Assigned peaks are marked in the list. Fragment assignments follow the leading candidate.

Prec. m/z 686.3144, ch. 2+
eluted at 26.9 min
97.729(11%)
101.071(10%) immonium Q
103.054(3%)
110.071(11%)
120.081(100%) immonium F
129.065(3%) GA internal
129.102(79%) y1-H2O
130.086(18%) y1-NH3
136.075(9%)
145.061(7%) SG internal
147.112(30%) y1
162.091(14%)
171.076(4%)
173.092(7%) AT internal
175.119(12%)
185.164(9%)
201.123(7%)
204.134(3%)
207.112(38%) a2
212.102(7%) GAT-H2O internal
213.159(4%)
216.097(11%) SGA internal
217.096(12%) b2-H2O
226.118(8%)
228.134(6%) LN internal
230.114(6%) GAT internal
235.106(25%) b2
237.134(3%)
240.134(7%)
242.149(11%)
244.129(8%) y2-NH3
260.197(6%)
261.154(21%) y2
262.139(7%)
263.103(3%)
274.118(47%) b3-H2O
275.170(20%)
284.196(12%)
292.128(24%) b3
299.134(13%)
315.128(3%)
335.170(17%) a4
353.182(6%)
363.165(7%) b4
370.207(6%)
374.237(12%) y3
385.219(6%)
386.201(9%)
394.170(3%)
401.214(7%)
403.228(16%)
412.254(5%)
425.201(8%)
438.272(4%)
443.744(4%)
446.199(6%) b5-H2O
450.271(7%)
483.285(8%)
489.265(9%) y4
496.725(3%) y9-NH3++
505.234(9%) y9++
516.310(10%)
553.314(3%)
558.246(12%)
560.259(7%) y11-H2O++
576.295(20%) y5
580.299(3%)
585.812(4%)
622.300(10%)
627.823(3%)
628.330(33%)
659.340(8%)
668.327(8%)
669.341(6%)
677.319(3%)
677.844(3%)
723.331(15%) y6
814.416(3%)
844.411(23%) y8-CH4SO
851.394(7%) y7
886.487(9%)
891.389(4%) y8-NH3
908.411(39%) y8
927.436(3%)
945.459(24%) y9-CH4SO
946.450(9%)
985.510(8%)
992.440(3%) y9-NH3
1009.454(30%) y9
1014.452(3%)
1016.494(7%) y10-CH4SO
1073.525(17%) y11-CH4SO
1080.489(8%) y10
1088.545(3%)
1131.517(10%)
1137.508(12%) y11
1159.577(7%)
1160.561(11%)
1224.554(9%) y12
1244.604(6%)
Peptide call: FSGATGQM(ox)SDLNK
Certainty: high, 99%
Chemical formula: C56H90N16O22S | Calculated monoisotopic mass: 1370.6136 Da | Bond coverage: 12 of 12 | From protein: Phosphatidylinositol 4-kinase alpha (Pi4ka, E9Q3L2) | Location: 1162-1174

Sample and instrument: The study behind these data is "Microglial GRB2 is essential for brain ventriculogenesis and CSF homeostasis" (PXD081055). The sample was obtained from Mus musculus. Sample details: material: whole brain; genotype: wild type (Grb2 fl/fl control). Proteins were proteolysed with trypsin. Instrument: Q Exactive Plus (fragmentation by HCD).